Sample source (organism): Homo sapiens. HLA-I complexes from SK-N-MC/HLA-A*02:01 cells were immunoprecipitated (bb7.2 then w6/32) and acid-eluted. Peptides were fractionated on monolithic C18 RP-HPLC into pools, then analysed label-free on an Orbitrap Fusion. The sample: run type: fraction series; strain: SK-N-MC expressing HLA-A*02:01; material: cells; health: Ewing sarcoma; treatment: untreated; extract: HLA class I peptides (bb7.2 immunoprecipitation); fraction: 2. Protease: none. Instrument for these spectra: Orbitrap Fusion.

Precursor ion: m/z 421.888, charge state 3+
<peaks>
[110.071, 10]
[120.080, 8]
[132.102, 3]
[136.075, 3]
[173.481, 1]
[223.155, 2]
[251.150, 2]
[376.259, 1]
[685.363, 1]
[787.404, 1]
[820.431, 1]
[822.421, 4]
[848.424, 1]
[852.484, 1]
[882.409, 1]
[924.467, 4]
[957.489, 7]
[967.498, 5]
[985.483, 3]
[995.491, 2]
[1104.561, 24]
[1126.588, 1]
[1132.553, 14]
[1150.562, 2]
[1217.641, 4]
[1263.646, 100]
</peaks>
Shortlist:
1. HLDRGKDYFL, confident
Modifications: none; Molecular formula: C58H86N16O16; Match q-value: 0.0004; Order not shown by the fragments: D3-D7
Fragment annotation: 132.10 is y1+, 1126.59 is y9+, 251.15 is b2+, 822.42 is b7+, 985.48 is b8+, 1132.55 is b9+, 995.49 is y8-H2O+, 223.16 is a2+, 957.49 is a8+, 1104.56 is a9+, 1263.65 is prec+, 110.07 is imm(H), 120.08 is imm(F), 136.08 is imm(Y)